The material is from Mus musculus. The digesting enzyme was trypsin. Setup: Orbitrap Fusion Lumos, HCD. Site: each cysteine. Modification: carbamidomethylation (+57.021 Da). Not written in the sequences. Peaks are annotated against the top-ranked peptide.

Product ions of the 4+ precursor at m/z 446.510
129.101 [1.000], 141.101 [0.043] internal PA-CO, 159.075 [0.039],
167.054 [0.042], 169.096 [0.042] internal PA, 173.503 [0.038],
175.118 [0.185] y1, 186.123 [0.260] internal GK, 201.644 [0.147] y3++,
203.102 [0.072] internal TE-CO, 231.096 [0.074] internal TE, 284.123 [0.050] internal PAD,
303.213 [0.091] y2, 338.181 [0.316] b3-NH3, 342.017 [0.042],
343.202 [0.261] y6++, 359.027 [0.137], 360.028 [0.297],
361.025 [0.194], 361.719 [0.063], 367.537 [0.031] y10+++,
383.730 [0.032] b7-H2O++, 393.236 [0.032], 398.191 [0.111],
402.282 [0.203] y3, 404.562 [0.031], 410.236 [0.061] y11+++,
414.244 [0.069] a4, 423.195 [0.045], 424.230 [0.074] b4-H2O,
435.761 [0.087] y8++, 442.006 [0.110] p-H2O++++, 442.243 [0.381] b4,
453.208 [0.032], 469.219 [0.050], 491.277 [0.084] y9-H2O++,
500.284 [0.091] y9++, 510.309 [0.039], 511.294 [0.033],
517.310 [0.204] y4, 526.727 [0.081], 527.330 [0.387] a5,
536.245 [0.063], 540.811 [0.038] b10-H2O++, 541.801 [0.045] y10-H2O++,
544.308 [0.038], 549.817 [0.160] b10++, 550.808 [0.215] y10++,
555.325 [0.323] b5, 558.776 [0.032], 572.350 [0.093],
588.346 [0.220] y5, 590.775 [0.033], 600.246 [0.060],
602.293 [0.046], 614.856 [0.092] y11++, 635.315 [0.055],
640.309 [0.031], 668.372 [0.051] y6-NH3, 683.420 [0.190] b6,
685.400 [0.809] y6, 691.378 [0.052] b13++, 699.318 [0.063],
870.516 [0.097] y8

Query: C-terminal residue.
R (arginine).

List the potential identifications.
{"RPTSIKTEGKPADVKR": "99%"}